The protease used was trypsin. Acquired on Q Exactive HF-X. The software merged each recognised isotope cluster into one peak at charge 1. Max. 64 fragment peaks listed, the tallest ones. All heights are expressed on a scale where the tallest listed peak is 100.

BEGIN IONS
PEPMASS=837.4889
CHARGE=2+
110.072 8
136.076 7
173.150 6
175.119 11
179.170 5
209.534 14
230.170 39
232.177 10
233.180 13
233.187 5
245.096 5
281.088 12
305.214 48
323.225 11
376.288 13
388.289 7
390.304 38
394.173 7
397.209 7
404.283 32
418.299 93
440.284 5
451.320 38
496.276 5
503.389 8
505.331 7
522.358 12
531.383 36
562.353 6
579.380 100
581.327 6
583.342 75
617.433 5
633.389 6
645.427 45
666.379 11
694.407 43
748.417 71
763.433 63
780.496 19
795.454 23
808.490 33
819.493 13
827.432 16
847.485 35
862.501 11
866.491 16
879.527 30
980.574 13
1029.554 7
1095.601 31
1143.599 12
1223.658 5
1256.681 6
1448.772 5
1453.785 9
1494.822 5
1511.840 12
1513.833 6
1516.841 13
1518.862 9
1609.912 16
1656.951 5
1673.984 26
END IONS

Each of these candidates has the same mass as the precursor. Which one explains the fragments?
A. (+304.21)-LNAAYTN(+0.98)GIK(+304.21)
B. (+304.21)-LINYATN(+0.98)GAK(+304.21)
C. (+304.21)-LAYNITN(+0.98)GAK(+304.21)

Candidate B: (+304.21)-LINYATN(+0.98)GAK(+304.21).

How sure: 0.99
Fragment assignments: 579.38 [y3+], 418.30 [b1+], 305.21 [whole tag], 645.43 [b3+], 694.41 [y4+], 451.32 [y1+], 390.30 [a1+], 531.38 [b2+], 808.49 [b4+], 1095.60 [b7+], 879.53 [b5+], 1673.98 [parent+], 795.45 [y5+], 780.50 [a4+], 866.49 [y6+], 980.57 [b6+], 522.36 [y2+], 1143.60 [y8+], 862.50 [b5-NH3+], 503.39 [a2+], 1029.55 [y7+], 136.08 [Imm-Y], 505.33 [y2-NH3+], 1256.68 [y9+], 562.35 [y3-NH3+], 1223.66 [b9+], 617.43 [a3+]